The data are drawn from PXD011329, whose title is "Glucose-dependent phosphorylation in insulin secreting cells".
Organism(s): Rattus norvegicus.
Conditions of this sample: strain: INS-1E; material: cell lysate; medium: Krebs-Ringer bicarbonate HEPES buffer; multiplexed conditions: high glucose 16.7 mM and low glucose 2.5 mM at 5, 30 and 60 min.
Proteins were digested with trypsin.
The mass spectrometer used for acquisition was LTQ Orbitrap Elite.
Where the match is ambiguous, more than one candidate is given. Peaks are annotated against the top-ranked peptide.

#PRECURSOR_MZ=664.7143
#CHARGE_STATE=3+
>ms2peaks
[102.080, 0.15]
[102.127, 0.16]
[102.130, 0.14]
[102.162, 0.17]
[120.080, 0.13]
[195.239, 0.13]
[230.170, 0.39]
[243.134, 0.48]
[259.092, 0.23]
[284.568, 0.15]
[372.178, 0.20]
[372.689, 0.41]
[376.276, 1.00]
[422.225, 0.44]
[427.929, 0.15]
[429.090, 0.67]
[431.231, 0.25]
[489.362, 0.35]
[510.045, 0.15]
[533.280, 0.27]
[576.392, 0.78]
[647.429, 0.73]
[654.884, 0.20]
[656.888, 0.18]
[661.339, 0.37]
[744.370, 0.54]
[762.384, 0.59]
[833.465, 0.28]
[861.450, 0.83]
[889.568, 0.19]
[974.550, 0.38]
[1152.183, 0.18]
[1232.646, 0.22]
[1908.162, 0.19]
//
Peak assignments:
ion	m/z
y1 +K[TMT6plex]	376.276
y2 +I	489.362
y3 +S	576.392
y4 +A	647.429
y6 +EL	889.568
b3 +[TMT6plex]-STD	533.280
b4 +Q	661.339
b5 +T	762.384
b6 +V	861.450
b7 +L	974.550
b5-H2O	744.370
internal LE	243.134
internal EE	259.092
internal LEE	372.178
whole tag	230.170
Sequences that fit:
- [TMT6plex]-STDQTVLEELASIK[TMT6plex] (99%)
Modified residues: a TMT 6/10/11-plex tag on the N-terminus and a TMT 6/10/11-plex tag on K14
Molecular formula: C81[13C]8H152N18[15N]2O30
Explained intensity: 63%
Cleavages seen: 10 of 13
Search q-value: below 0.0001
Order not shown by the fragments: S1-D3, E9-L10